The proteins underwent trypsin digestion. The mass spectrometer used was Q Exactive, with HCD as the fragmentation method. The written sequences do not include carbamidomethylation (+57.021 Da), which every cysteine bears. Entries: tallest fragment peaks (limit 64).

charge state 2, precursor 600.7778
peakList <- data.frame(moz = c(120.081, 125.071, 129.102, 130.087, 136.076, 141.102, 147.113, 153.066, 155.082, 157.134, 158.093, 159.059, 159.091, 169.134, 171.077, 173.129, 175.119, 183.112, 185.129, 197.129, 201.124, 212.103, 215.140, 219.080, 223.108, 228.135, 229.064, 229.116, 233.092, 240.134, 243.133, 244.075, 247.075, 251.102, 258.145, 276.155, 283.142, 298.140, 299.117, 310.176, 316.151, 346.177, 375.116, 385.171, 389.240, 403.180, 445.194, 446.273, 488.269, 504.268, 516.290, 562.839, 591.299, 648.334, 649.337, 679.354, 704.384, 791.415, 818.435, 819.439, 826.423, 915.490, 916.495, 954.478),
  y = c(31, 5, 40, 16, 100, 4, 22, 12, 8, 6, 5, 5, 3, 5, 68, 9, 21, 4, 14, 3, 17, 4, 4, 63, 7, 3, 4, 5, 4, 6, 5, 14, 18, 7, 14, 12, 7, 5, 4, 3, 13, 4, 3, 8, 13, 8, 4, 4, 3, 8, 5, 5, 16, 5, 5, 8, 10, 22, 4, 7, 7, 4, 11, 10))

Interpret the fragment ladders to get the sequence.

Precursor record: m/z 600.7778 | charge 2+ | neutral mass 1199.541 Da.

y ladder as read from the C-terminus, with water plus a proton (19.018) as the base:
y1 147.113: +128.095 = K
y2 276.155: +129.042 = E
y3 389.240: +113.085 = L/I
y4 504.268: +115.028 = D
y5 591.299: +87.031 = S
y6 704.384: +113.085 = L/I
y7 791.415: +87.031 = S
y8 954.478: +163.063 = Y
Difference between MH+ and the last y ion: 246.07 = a gap (could be D + M, in either order)

Combined: (246.07 Da)YSLSDLEK. These steps give only the mass of each gap. L stands for leucine or isoleucine, which have the same mass.

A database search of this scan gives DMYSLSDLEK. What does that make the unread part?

- DM: calculated 246.067, observed 246.07
The peptide's calculated mass is 1199.538 Da.

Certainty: confident, 99%
Assignments:
y1-H2O: 129.10
y1-NH3: 130.09
imm. Y: 136.08
y1: 147.11
internal SL-CO: 173.13
internal SL-H2O: 183.11
internal SL: 201.12
internal LE-CO: 215.14
a2: 219.08
internal YS-CO: 223.11
b2-H2O: 229.06
internal DL: 229.12
internal YS-H2O: 233.09
internal LE: 243.13
b2: 247.08
internal YS: 251.10
y2-H2O: 258.15
y2: 276.16
internal LSD-H2O: 298.14
internal LSD: 316.15
y3: 389.24
internal SLSD: 403.18
internal SDLE: 445.19
y4: 504.27
y5: 591.30
y6: 704.38
y7: 791.42
y8: 954.48
Probably mixed in: LAVPGISDSLAR (2+, m/z 599.85): y1 175.12, b2 185.13, y4 446.27, y6 648.33, y8 818.44, y9 915.49